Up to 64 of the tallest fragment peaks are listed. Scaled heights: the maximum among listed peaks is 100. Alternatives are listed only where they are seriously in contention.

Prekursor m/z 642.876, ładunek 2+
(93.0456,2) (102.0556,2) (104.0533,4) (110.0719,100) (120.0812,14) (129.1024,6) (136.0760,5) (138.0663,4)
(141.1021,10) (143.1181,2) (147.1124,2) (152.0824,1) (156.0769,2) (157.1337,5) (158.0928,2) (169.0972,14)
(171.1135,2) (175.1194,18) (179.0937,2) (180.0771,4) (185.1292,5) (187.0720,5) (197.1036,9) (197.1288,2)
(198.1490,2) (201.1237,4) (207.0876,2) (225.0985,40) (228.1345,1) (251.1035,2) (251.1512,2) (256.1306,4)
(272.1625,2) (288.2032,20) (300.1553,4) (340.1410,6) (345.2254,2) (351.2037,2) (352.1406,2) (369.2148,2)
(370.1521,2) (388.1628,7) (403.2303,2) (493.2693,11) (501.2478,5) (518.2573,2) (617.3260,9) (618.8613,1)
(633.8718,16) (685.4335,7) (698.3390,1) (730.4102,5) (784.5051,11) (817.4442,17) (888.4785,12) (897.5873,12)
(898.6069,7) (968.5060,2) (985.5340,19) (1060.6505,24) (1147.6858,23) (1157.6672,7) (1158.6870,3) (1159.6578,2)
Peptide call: HSYLVNLLGIR, secure
Elemental formula: C59H97N17O15
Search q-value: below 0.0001
Protein match: Multifunctional fusion protein (cysC, A1BAB6)
Residues: 156-166
Order not fixed by the main ion series: N6-L8
Fragment matches: [(110.07, "immonium H"), (136.08, "immonium Y"), (143.12, "int. LG-CO"), (158.09, "y1-NH3"), (171.11, "int. LG"), (175.12, "y1"), (197.10, "a2"), (207.09, "b2-H2O"), (225.10, "b2"), (228.13, "int. NL"), (251.10, "int. SY"), (288.20, "y2"), (345.23, "y3"), (370.15, "b3-H2O"), (388.16, "b3"), (501.25, "b4"), (633.87, "prec-H2O++"), (685.43, "y6"), (784.51, "y7"), (897.59, "y8"), (1060.65, "y9"), (1147.69, "y10")]
Likely interfering peptide: ADLPASLVDDLR (2+), giving b2 187.07, b3 300.16, y3 403.23, y4 518.26, y5 617.33, y6 730.41, y7 817.44, y8 888.48, y9 985.53

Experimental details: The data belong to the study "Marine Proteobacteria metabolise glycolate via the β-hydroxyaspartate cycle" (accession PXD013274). Sample species: Paracoccus denitrificans PD1222. Sample conditions: strain: PD1222; material: cells; time: mid-exponential phase; extract: SDS lysate, tryptic peptides (SP3). Protease used: trypsin. For these measurements the instrument was Q Exactive.